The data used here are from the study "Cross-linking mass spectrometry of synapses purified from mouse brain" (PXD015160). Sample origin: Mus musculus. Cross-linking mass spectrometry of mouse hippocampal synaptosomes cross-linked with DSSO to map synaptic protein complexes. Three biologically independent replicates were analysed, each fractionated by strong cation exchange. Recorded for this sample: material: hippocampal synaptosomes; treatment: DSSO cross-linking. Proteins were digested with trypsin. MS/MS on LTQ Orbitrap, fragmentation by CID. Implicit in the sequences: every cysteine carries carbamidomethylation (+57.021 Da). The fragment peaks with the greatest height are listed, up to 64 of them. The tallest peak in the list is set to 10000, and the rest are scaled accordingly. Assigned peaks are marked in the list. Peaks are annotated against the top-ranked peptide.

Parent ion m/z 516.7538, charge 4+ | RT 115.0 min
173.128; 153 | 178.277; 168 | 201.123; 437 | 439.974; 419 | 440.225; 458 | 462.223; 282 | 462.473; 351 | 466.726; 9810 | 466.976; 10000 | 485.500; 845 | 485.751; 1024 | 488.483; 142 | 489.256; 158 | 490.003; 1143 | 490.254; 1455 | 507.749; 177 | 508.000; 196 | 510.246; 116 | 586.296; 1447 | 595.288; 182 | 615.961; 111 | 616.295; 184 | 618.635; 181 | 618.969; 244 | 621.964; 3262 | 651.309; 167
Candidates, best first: no confident match